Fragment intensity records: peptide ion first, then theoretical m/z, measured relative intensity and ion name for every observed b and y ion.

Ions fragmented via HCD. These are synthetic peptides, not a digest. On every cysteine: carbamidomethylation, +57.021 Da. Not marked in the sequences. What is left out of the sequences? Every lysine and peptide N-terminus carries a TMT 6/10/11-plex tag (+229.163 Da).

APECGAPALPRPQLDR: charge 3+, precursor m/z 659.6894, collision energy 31
175.119 (81.8)(y1+) 301.207 (54.5)(b1+) 527.303 (9.1)(b3+) 628.341 (18.2)(y5+) 675.364 (9.1)(b11++) 725.883 (18.2)(y13++)
744.355 (9.1)(b5+) 815.392 (36.4)(b6+) 838.930 (100.0)(y15++) 901.975 (100.0)(b15++) 983.482 (9.1)(b8+)

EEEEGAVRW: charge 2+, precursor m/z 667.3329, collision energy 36
205.097 (7.0)(y1+) 359.213 (18.0)(b1+) 460.267 (10.0)(y3+) 488.255 (19.0)(b2+) 531.304 (11.0)(y4+) 565.288 (34.0)(b8++)
588.325 (31.0)(y5+) 617.298 (29.0)(b3+) 717.368 (22.0)(y6+) 746.341 (30.0)(b4+) 803.362 (72.0)(b5+) 846.410 (44.0)(y7+)
874.399 (100.0)(b6+) 973.468 (40.0)(b7+) 975.453 (32.0)(y8+)

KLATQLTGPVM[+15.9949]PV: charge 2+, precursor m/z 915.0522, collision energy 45
215.139 (100.0)(y2+) 362.174 (8.7)(y3+) 557.373 (53.6)(b6++) 587.428 (81.2)(b1+) 607.897 (34.8)(b7++) 636.408 (31.9)(b8++)
700.512 (42.0)(b2+) 771.549 (42.0)(b3+) 872.597 (34.8)(b4+) 1000.656 (53.6)(b5+) 1113.740 (17.4)(b6+) 1214.787 (7.2)(b7+)
1271.809 (13.0)(b8+)

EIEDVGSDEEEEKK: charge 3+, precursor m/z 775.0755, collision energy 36
359.213 (73.0)(b1+) 367.270 (29.0)(y2++) 376.276 (42.0)(y1+) 431.792 (22.0)(y3++) 472.297 (26.0)(b2+) 496.313 (23.0)(y4++)
560.834 (19.0)(y5++) 601.339 (27.0)(b3+) 625.356 (62.0)(y6++) 682.869 (6.0)(y7++) 716.366 (100.0)(b4+) 726.385 (9.0)(y8++)
733.534 (9.0)(y2+) 754.896 (20.0)(y9++) 804.430 (47.0)(y10++) 815.435 (24.0)(b5+) 861.944 (10.0)(y11++) 872.456 (8.0)(b6+)
926.465 (10.0)(y12++) 959.488 (3.0)(b7+) 974.475 (6.0)(b13++) 983.007 (11.0)(y13++) 991.619 (5.0)(y4+) 1074.515 (35.0)(b8+)
1120.661 (2.0)(y5+) 1203.558 (3.0)(b9+) 1249.704 (3.0)(y6+) 1332.600 (3.0)(b10+) 1508.784 (4.0)(y9+)

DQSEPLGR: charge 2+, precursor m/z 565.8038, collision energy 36
175.119 (30.9)(y1+) 232.140 (5.5)(y2+) 345.197 (27.3)(b1+) 442.277 (69.1)(y4+) 473.256 (10.9)(b2+) 560.288 (16.4)(b3+)
571.320 (3.6)(y5+) 658.352 (9.1)(y6+) 689.330 (100.0)(b4+) 786.410 (40.0)(y7+) 899.467 (16.4)(b6+) 956.489 (12.7)(b7+)

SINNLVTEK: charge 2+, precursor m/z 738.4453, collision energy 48
317.202 (100.0)(b1+) 376.276 (39.0)(y1+) 430.286 (27.0)(b2+) 505.318 (11.0)(y2+) 544.329 (39.0)(b3+) 606.366 (15.0)(y3+)
658.372 (52.0)(b4+) 705.434 (8.0)(y4+) 771.456 (12.0)(b5+) 870.525 (3.0)(b6+)

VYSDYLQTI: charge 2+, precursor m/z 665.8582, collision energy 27
132.102 (7.0)(y1+) 233.150 (57.0)(y2+) 329.239 (3.0)(b1+) 361.208 (6.0)(y3+) 492.302 (3.0)(b2+) 579.334 (2.0)(b3+)
637.356 (6.0)(y5+) 694.361 (36.0)(b4+) 857.424 (100.0)(b5+) 970.508 (81.0)(b6+) 1098.567 (51.0)(b7+) 1199.615 (2.0)(b8+)

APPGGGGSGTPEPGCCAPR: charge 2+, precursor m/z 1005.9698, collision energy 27
301.207 (19.0)(b1+) 398.260 (3.0)(b2+) 807.343 (2.0)(y17++) 817.344 (11.0)(y7+) 855.870 (100.0)(y18++) 968.500 (4.0)(b10+)
1043.440 (4.0)(y9+) 1194.595 (5.0)(b12+) 1710.732 (3.0)(y18+)

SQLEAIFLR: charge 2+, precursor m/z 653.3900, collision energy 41
175.119 (87.0)(y1+) 288.203 (10.0)(y2+) 317.202 (19.0)(b1+) 435.271 (10.0)(y3+) 445.261 (32.0)(b2+) 548.355 (5.0)(y4+)
558.345 (28.0)(b3+) 619.393 (27.0)(y5+) 687.387 (72.0)(b4+) 748.435 (10.0)(y6+) 758.425 (100.0)(b5+) 861.519 (10.0)(y7+)
871.509 (44.0)(b6+) 989.578 (8.0)(y8+) 1018.577 (11.0)(b7+)